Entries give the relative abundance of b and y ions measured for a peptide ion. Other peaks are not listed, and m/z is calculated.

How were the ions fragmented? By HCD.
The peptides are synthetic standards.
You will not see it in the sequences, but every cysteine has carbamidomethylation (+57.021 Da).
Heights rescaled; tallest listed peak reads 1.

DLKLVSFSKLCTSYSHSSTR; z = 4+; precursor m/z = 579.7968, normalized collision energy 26
175.12,0.077 (y1)
229.12,0.263 (b2)
294.15,0.211 (y5++)
337.66,0.073 (y6++)
357.21,0.085 (b3)
363.20,0.071 (y3)
433.53,0.069 (y11+++)
450.23,0.281 (y4)
470.30,0.185 (b4)
476.23,0.060 (y12+++)
505.24,0.070 (y13+++)
513.24,0.076 (y9++)
554.26,0.067 (y14+++)
583.27,0.346 (y15+++)
587.29,0.111 (y5)
593.25,0.256 (y10++)
616.30,0.604 (y16+++)
622.99,0.099 (b16+++)
649.79,0.287 (y11++)
653.99,0.872 (y17+++)
656.40,0.216 (b6)
674.32,0.101 (y6)
696.69,1.000 (y18+++)
874.41,0.167 (y15++)

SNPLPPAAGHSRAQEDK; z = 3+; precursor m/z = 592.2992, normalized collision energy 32
147.11,0.010 (y1)
202.08,0.124 (b2)
262.14,0.014 (y2)
299.14,0.070 (b3)
391.18,0.002 (y3)
412.22,0.019 (b4)
549.77,0.003 (y10++)
585.29,0.016 (y11++)
590.28,0.003 (y5)
633.81,0.148 (y12++)
682.34,1.000 (y13++)
738.88,0.035 (y14++)
787.41,0.080 (y15++)
833.41,0.006 (y7)
970.47,0.003 (y8)
1027.49,0.011 (y9)
1098.53,0.005 (y10)
1169.57,0.008 (y11)
1266.62,0.014 (y12)
1363.67,0.007 (y13)

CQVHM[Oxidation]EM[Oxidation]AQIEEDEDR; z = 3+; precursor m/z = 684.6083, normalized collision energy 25
289.10,0.046 (b2)
290.15,0.039 (y2)
401.15,0.041 (b6++)
453.20,0.156 (y7++)
474.67,0.314 (b7++)
510.19,0.290 (b8++)
534.22,0.099 (y4)
574.22,1.000 (b9++)
630.76,0.344 (b10++)
663.26,0.454 (y5)
695.28,0.119 (b11++)
792.30,0.966 (y6)
801.30,0.041 (b6)
882.36,0.041 (y14++)
905.38,0.660 (y7)
948.34,0.048 (b7)
1019.37,0.116 (b8)
1033.44,0.116 (y8)
1104.48,0.041 (y9)
1147.43,0.120 (b9)

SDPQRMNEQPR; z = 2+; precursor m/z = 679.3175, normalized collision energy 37
175.12,0.027 (y1)
203.07,0.010 (b2)
272.17,0.040 (y2)
400.23,0.040 (y3)
465.73,0.016 (y7++)
529.27,0.013 (y4)
529.76,0.006 (y8++)
578.29,1.000 (y9++)
643.32,0.022 (y5)
774.36,0.051 (y6)
958.40,0.018 (b8)
1086.46,0.021 (b9)

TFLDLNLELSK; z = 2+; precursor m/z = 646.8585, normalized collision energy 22
147.11,0.070 (y1)
234.14,0.105 (y2)
249.12,1.000 (b2)
347.23,0.093 (y3)
362.21,0.228 (b3)
476.27,0.074 (y4)
477.23,0.140 (b4)
522.80,0.239 (y9++)
589.36,0.084 (y5)
590.32,0.088 (b5)
596.33,0.113 (y10++)
703.40,0.236 (y6)
816.48,0.188 (y7)
931.51,0.538 (y8)
1044.59,0.989 (y9)

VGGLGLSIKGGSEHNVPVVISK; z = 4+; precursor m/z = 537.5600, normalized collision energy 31
147.11,0.115 (y1)
157.10,0.132 (b2)
214.12,0.057 (b3)
234.14,0.136 (y2)
321.71,0.020 (y6++)
347.23,0.056 (y3)
384.22,0.017 (b5)
446.30,0.014 (y4)
469.58,0.029 (b15+++)
496.80,0.049 (y9++)
497.31,0.026 (b6)
502.61,0.014 (b16+++)
607.68,0.169 (y18+++)
642.42,0.249 (y6)
645.37,0.091 (y19+++)
646.85,0.023 (b14++)
661.86,0.093 (y13++)
664.38,0.319 (y20+++)
683.39,1.000 (y21+++)
703.87,0.139 (b15++)
725.90,0.074 (y14++)
741.49,0.052 (y7)
753.41,0.024 (b16++)
782.45,0.042 (y15++)
801.93,0.037 (b17++)
825.96,0.128 (y16++)
851.47,0.073 (b18++)
855.53,0.050 (y8)
911.02,0.080 (y18++)

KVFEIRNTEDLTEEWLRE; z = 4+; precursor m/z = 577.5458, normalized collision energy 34
148.06,0.227 (y1)
209.13,0.007 (y3++)
228.17,0.080 (b2)
302.17,0.062 (y4++)
304.16,0.335 (y2)
366.69,0.005 (y5++)
375.24,0.014 (b3)
387.24,0.006 (b6++)
417.25,0.468 (y3)
444.26,0.009 (b7++)
481.73,0.010 (y7++)
482.92,0.034 (b12+++)
494.78,0.038 (b8++)
504.28,0.029 (b4)
559.30,0.110 (b9++)
603.32,0.659 (y4)
616.82,1.000 (b10++)
673.36,0.242 (b11++)
720.71,0.006 (b17+++)
723.88,0.108 (b12++)
732.37,0.455 (y5)
788.40,0.064 (b13++)
852.93,0.038 (b14++)
861.41,0.226 (y6)
962.46,0.046 (y7)
966.97,0.007 (y15++)
1117.60,0.009 (b9)
1232.63,0.029 (b10)

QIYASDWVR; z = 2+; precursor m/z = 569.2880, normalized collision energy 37
175.12,0.299 (y1)
242.15,0.072 (b2)
274.19,0.053 (y2)
405.21,0.013 (b3)
460.27,0.559 (y3)
575.29,0.111 (y4)
662.33,0.493 (y5)
733.36,0.573 (y6)
896.43,1.000 (y7)
1009.51,0.059 (y8)

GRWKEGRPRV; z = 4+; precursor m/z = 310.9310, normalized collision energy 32
118.09,0.044 (y1)
186.12,0.081 (y3++)
214.13,1.000 (b2)
274.19,0.066 (y2)
292.68,0.498 (y5++)
357.21,0.772 (y6++)
371.24,0.681 (y3)
400.21,0.118 (b3)
421.25,0.213 (y7++)
528.30,0.054 (b4)

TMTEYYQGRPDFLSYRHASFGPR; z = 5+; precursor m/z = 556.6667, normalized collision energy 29
233.10,0.167 (b2)
329.19,0.053 (y3)
334.14,0.041 (b3)
430.89,0.027 (y11+++)
476.26,0.050 (y4)
545.78,0.030 (y9++)
589.30,0.241 (y10++)
621.65,0.247 (y16+++)
634.33,0.037 (y6)
645.84,0.067 (y11++)
664.34,0.415 (y17+++)
718.69,0.613 (y18+++)
719.37,0.556 (y12++)
771.39,0.039 (y7)
773.05,1.000 (y19+++)
816.06,0.143 (y20+++)
825.41,0.057 (y14++)
849.74,0.076 (y21+++)

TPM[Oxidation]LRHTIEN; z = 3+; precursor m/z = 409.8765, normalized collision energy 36
133.06,1.000 (y1)
199.11,0.089 (b2)
262.10,0.034 (y2)
308.17,0.040 (b5++)
376.70,0.607 (b6++)
427.22,0.167 (b7++)
483.76,0.034 (b8++)
615.33,0.147 (b5)
752.39,0.270 (b6)
769.40,0.023 (y6)
853.43,0.071 (b7)
882.48,0.021 (y7)

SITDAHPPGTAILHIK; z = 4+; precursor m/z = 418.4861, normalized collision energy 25
147.11,0.232 (y1)
201.12,0.633 (b2)
255.67,0.093 (y4++)
260.20,0.200 (y2)
312.22,0.155 (y5++)
347.73,0.133 (y6++)
349.55,0.131 (y10+++)
395.24,0.029 (y11+++)
397.26,0.268 (y3)
398.26,0.136 (y7++)
418.92,0.172 (y12+++)
457.26,0.093 (y13+++)
475.30,0.095 (y9++)
490.94,1.000 (y14+++)
510.34,0.825 (y4)
523.82,0.856 (y10++)
592.35,0.069 (y11++)
623.42,0.509 (y5)
627.87,0.268 (y12++)
685.38,0.549 (y13++)
694.46,0.247 (y6)
735.91,0.055 (y14++)
795.51,0.042 (y7)
852.53,0.045 (y8)
949.58,0.047 (y9)
1046.64,0.219 (y10)